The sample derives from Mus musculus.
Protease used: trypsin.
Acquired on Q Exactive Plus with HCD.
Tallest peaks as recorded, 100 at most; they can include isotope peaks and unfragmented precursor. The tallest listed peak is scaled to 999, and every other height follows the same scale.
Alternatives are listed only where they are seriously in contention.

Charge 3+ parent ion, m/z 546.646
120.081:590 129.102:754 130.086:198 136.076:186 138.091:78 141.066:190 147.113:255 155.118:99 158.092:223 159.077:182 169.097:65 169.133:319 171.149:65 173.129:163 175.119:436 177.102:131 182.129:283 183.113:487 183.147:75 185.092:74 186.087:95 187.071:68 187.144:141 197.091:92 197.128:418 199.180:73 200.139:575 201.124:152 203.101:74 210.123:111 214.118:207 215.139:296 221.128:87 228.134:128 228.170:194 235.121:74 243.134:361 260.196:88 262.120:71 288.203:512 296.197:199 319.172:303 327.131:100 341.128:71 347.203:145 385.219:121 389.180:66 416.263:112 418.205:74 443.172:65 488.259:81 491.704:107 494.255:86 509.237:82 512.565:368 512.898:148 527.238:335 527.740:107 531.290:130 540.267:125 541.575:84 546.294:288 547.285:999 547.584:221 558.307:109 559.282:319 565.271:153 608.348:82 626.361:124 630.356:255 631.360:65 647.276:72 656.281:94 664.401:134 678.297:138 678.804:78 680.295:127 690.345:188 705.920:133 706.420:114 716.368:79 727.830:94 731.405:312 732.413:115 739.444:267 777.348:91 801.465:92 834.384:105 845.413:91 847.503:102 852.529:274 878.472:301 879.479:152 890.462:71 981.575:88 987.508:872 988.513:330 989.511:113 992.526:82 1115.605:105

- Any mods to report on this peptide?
  None to report.

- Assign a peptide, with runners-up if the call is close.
  QVPVVKPSLGTEDLR (prob. 0.99)

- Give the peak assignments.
  y9 = 987.508, a2 = 200.139, y2 = 288.203, y1 = 175.119, y9 isotope = 988.513, y1-NH3 = 158.092, int VPV = 296.197, y6 = 690.345, b2 = 228.134, y3-H2O = 385.219, y9 2nd isotope = 989.511, b2-H2O = 210.123, y10++ = 558.307, y10 = 1115.605, y9++ = 494.255, y8 = 890.462

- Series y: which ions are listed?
  y1, y2, y6, y8, y9 and y10.

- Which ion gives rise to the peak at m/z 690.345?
  The ion y6 accounts for m/z 690.345: the last 6 residues (GTEDLR), charge 1+.

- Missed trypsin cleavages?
  There are none.

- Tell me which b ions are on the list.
  b2.